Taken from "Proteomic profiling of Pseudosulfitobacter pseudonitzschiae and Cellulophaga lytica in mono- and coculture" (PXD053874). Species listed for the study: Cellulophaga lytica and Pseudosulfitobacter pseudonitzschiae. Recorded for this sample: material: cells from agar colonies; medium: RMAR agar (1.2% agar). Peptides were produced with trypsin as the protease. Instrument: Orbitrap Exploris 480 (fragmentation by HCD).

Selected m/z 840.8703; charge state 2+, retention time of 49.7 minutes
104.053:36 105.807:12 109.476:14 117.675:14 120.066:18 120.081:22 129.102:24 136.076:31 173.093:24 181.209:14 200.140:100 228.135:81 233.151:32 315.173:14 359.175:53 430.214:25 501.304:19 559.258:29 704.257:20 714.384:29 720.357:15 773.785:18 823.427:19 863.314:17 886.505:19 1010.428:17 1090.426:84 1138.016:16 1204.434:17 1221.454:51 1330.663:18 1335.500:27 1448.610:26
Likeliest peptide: NIMAEWDDDMNLIT [0.99]
PTMs: none; Formula: C71H109N17O26S2; Theoretical neutral mass: 1679.7171 Da; Share of listed intensity explained: 61%; Bond coverage: 9 of 13; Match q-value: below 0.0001; Protein: Tat (Twin-arginine translocation) pathway signal sequence domain protein (Celly_2589, F0RIR2); Protein's organism: Cellulophaga lytica; Observed mass: 1679.726 Da
Peaks accounted for:
200.140 → a2
1090.426 → b9
228.135 → b2
359.175 → b3
1221.454 → b10
104.053 → M immonium
233.151 → y2
559.258 → b5
1335.500 → b11
1448.610 → b12
430.214 → b4
120.066 → y1
1204.434 → b10-NH3